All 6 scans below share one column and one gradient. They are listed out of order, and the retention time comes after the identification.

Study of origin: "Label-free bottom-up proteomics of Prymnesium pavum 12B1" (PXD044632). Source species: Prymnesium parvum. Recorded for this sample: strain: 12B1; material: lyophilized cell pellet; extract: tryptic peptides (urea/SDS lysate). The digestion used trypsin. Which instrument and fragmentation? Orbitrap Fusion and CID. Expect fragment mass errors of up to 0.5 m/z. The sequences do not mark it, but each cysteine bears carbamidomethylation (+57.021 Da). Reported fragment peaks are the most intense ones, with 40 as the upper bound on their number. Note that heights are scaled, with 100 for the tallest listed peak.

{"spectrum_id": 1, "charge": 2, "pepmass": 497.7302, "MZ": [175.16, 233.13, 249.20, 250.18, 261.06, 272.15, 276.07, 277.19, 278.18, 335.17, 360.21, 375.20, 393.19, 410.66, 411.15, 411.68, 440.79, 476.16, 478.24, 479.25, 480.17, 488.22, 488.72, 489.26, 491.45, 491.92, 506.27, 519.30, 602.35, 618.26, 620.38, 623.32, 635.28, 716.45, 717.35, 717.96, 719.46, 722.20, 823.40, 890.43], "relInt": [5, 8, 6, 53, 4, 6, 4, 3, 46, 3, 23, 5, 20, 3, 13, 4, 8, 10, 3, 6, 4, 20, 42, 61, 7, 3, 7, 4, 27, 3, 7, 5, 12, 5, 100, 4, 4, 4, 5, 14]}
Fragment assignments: 175.16 y(1); 250.18 a(2); 261.06 b(2)-NH3; 278.18 b(2); 360.21 y(3); 375.20 b(3)-H2O; 393.19 b(3); 440.79 y(7)²⁺; 478.24 a(4); 488.22 b(4)-H2O; 488.72 precursor-H2O²⁺; 489.26 y(4); 506.27 b(4); 602.35 y(5); 618.26 b(5)-NH3; 635.28 b(5); 717.35 y(6)
Interpretation: NYDIEGQR, very high, 99%
Retention time: 33.3 min

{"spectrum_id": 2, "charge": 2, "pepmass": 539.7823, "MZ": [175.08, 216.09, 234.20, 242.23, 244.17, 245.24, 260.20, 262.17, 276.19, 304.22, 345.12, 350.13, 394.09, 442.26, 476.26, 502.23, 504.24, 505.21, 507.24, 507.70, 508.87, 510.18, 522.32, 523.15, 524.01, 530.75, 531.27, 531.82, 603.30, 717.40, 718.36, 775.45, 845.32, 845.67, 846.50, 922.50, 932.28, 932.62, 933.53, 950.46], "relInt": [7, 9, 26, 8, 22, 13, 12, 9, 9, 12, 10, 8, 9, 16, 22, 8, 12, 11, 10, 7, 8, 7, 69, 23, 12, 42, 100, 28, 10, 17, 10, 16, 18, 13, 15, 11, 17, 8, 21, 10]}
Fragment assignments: 234.20 y(2); 276.19 a(2); 304.22 b(2); 350.13 b(6)-H2O²⁺; 476.26 y(4); 502.23 b(4); 531.27 precursor-H2O²⁺; 603.30 b(5); 717.40 b(6); 718.36 b(6) M+1; 775.45 y(7); 845.32 b(7); 922.50 y(8); 932.62 b(8)
Interpretation: RFPTTNQSK, very high, 99%
Retention time: 10.9 min

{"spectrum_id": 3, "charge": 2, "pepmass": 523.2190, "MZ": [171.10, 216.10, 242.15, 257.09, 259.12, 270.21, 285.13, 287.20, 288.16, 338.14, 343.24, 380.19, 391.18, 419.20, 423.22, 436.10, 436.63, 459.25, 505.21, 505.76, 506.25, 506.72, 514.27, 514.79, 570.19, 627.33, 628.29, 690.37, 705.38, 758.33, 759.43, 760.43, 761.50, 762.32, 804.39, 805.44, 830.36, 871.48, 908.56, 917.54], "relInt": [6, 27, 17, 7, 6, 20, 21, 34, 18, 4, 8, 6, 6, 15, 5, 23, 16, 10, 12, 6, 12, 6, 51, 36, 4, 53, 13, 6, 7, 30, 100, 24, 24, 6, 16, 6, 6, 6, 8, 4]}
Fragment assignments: 259.12 y(2)-NH3; 270.21 b(3)-H2O; 391.18 a(4); 419.20 b(4); 423.22 y(3); 436.10 y(7)²⁺; 514.27 precursor-H2O²⁺; 570.19 y(4); 627.33 y(5); 628.29 y(5) M+1; 758.33 y(6); 871.48 y(7)
Interpretation: SSLMGM[Oxidation]M[Oxidation]EK, very high, 99%
Retention time: 24.1 min

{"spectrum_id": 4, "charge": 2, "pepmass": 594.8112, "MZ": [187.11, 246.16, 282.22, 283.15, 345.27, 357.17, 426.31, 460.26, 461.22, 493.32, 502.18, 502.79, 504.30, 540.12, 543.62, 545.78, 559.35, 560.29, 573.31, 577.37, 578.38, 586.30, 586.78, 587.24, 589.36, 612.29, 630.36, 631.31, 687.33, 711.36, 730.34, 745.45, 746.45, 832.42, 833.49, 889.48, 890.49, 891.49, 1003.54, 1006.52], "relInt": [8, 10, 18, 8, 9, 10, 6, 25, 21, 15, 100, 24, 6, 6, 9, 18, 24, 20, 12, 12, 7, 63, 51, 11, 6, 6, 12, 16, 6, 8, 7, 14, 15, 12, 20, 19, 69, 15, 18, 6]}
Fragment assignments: 187.11 b(2); 246.16 y(2); 282.22 b(3)-H2O; 345.27 y(3); 357.17 b(4); 426.31 b(5)-H2O; 460.26 y(4); 502.18 y(10)²⁺; 545.78 y(11)²⁺; 559.35 y(5); 586.30 precursor-H2O²⁺; 586.78 precursor-NH3²⁺; 630.36 y(6) or b(7); 711.36 b(8)-H2O; 745.45 y(7); 832.42 y(8); 889.48 y(9)
Interpretation: VSIGSDAVDVAR, very high, 99%
Retention time: 58.4 min

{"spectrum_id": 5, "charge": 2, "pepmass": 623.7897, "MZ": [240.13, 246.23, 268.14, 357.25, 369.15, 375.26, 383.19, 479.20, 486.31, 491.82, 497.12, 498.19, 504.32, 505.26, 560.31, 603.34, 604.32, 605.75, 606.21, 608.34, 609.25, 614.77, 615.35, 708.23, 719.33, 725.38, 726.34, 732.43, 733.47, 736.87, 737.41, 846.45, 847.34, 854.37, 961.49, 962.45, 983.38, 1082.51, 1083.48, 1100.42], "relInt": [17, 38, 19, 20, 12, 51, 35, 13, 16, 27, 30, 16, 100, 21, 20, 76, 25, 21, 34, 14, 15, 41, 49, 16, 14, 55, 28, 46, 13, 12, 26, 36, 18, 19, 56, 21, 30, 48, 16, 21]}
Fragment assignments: 246.23 y(2); 268.14 b(3)-H2O; 357.25 y(3)-H2O; 375.26 y(3); 383.19 b(4)-H2O; 486.31 y(4)-H2O; 504.32 y(4); 505.26 y(4) M+1; 603.34 y(5); 604.32 y(5) M+1; 614.77 precursor-H2O²⁺; 725.38 b(7)-H2O; 732.43 y(6); 733.47 y(6) M+1; 846.45 y(7); 847.34 y(7) M+1; 854.37 b(8)-H2O; 961.49 y(8); 962.45 y(8) M+1; 1082.51 b(10)-H2O; 1100.42 b(10)
Interpretation: EGVDNEVEEVK, very high, 99%
Retention time: 42.6 min

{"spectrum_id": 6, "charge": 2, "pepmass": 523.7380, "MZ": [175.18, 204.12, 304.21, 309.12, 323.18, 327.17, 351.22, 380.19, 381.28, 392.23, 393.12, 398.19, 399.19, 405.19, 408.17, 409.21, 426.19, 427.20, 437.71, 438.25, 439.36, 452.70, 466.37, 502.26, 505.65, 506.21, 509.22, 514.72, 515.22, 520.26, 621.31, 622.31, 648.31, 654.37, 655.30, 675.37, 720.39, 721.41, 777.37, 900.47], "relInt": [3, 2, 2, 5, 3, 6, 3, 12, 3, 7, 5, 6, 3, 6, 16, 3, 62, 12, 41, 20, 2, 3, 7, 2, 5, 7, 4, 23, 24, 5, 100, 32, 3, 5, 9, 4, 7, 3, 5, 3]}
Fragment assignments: 175.18 y(1); 304.21 y(2); 309.12 b(4)-H2O; 327.17 b(4); 380.19 y(7)-H2O²⁺; 398.19 a(5); 405.19 y(3); 408.17 b(5)-H2O; 409.21 b(5)-H2O M+1; 426.19 b(5); 427.20 b(5) M+1; 437.71 y(8)²⁺; 466.37 y(9)²⁺; 502.26 y(4)-H2O; 509.22 b(6)-H2O; 514.72 precursor-H2O²⁺; 520.26 y(4); 621.31 y(5); 622.31 y(5) M+1; 720.39 y(6); 721.41 y(6) M+1; 777.37 y(7)
Interpretation: DGPGVTDTER, very high, 99%
Retention time: 22.1 min